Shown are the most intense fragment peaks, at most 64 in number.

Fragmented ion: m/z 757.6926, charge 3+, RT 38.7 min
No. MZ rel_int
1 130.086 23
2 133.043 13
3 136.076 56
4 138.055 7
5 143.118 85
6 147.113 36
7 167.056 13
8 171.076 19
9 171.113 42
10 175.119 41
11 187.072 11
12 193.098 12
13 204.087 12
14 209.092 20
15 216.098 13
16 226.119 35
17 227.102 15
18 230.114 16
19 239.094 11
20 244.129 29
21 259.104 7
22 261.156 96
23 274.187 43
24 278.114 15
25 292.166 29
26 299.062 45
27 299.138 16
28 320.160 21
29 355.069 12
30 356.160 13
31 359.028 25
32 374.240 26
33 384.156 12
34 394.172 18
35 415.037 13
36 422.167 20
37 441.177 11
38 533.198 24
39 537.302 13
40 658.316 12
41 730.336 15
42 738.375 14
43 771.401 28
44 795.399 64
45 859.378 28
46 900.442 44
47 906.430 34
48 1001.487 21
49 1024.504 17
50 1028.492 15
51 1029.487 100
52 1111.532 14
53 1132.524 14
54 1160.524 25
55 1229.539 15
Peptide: AVSDRELQ(+0.98)EMSTQGSNYINK
Est. probability: 99%
Competing matches: none
Mods: deamidation on Q8
Molecular formula: C93H151N27O37S
Calculated monoisotopic mass: 2270.0485 Da
Share of listed intensity explained: 61%
Bond coverage: 13 of 19
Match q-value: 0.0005
Annotation: 130.086 = y1-NH3, 136.076 = imm. Y, 143.118 = a2, 147.113 = y1, 171.113 = b2, 230.114 = internal TQ, 244.129 = y2-NH3, 259.104 = internal GSN, 261.156 = y2, 278.114 = internal NY, 374.240 = y3, 422.167 = internal GSNY, 537.302 = y4, 658.316 = b6, 738.375 = y6, 771.401 = b7, 795.399 = y7, 900.442 = b8, 906.430 = y8-NH3, 1001.487 = a9, 1024.504 = y9, 1029.487 = b9, 1111.532 = y10, 1132.524 = a10, 1160.524 = b10, 1229.539 = b11-H2O

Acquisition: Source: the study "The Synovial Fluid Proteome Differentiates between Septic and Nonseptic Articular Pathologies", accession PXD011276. Source organism: Equus caballus. The sample: material: synovial fluid; health: osteochondrosis; extract: ProteoMiner low-abundance protein enrichment, on-bead tryptic digest. Proteins were digested with trypsin. MS instrument: Q Exactive.